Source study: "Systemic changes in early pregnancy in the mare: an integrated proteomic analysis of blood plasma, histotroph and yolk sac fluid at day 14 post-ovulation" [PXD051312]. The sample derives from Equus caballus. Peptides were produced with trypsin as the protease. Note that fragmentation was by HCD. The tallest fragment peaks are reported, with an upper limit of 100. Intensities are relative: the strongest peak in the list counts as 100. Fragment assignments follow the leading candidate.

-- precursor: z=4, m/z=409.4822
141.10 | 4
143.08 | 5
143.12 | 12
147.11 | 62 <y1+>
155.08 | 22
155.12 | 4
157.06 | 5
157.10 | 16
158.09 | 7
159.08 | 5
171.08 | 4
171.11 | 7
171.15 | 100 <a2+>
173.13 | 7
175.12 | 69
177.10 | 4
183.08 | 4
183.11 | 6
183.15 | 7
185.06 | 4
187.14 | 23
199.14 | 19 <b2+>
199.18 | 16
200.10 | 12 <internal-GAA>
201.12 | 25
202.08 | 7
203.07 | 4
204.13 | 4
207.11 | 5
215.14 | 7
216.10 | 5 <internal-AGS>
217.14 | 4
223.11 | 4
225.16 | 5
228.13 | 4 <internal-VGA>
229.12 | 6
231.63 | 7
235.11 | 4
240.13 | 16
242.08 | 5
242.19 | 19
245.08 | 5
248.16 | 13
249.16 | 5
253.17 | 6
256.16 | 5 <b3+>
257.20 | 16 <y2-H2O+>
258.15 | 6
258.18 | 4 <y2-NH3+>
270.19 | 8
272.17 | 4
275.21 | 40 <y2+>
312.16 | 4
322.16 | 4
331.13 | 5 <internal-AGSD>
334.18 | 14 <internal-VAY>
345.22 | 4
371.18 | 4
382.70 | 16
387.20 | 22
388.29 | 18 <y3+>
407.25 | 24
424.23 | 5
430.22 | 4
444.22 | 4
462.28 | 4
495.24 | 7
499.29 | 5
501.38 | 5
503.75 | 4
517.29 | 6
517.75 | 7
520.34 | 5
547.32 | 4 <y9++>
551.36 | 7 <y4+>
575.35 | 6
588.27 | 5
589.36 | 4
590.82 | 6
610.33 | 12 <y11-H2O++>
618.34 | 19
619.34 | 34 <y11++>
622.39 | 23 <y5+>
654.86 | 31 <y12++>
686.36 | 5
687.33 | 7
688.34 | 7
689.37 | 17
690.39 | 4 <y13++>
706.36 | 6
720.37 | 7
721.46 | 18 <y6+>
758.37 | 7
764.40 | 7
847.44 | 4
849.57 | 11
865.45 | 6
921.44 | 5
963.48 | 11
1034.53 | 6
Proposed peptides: {"VVGAAGSDEKVAYLKK": "99%"}
Molecular formula: C73H123N19O23; Backbone bonds with an ion: 11 of 15; Protein match: Prostaglandin reductase 1 (PTGR1, A0A9L0S2F1); Organism: Equus caballus; Neutral mass: 1633.900 Da